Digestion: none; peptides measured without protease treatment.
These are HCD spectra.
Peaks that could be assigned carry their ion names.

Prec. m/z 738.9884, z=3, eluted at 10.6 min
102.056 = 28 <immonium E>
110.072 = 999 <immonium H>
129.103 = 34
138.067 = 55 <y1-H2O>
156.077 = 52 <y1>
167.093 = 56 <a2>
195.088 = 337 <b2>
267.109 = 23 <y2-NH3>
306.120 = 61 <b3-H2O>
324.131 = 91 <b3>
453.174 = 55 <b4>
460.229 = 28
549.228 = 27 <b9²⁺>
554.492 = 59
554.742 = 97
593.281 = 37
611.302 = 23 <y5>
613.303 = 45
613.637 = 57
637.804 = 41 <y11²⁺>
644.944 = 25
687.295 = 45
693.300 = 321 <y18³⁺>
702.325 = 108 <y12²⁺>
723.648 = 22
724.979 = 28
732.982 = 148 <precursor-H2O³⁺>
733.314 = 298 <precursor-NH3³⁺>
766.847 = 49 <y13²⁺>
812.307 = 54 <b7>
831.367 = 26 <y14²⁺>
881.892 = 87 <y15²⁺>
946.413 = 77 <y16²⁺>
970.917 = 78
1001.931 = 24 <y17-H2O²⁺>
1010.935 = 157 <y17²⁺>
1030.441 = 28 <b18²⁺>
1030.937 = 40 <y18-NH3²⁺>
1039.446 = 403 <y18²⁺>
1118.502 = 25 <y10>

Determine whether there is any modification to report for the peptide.
No, there is none to report.

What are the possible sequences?
HGEETEEERSYEGANGRQH
Probability: 99%